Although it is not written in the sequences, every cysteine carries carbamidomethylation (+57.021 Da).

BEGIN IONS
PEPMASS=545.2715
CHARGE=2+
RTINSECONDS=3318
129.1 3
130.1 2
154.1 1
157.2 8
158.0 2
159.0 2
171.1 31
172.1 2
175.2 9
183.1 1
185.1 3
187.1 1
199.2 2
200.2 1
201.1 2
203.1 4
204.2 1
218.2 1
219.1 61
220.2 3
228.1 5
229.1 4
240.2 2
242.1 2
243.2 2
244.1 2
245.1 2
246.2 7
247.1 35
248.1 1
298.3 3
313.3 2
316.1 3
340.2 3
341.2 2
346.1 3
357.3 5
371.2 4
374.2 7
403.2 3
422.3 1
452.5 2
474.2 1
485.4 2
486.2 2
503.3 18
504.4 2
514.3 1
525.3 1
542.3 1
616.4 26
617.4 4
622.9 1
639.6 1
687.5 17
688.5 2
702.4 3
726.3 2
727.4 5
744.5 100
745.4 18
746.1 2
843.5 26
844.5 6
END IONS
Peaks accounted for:
| m/z | ion |
|---|---|
| 175.2 | y1 +R |
| 246.2 | y2 +A |
| 374.2 | y3 +Q |
| 503.3 | y4 +E |
| 616.4 | y5 +L |
| 687.5 | y6 +A |
| 744.5 | y7 +G |
| 843.5 | y8 +V |
| 247.1 | b2 +DM |
| 346.1 | b3 +V |
| 403.2 | b4 +G |
| 844.5 | b8 |
| 157.2 | y1-18 |
| 228.1 | y2-18 |
| 357.3 | y3-17 |
| 485.4 | y4-18 |
| 727.4 | y7-17 |
| 219.1 | a2 |
| 504.4 | y4 isotope |
| 617.4 | y5 isotope |
| 688.5 | y6 isotope |
| 745.4 | y7 isotope |
Best hit: DMVGALEQAR [99%]
Molecular formula: C44H76N14O16S
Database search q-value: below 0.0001
Source protein: aldehyde dehydrogenase (NAD(+)) (pcd, I7G4T8)
Protein positions: 366-375
Organism: Mycolicibacterium smegmatis

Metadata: The sample was taken from Mycolicibacterium smegmatis. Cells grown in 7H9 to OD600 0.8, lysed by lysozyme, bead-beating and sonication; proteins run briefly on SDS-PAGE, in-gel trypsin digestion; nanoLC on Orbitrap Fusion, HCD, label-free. Sample details: material: whole cells; medium: Middlebrook 7H9; time: mid-exponential phase (OD600 0.8); genotype: wild type. The protease here was trypsin. Analysis was carried out on Orbitrap Fusion. Expect fragment mass errors of up to 0.5 m/z.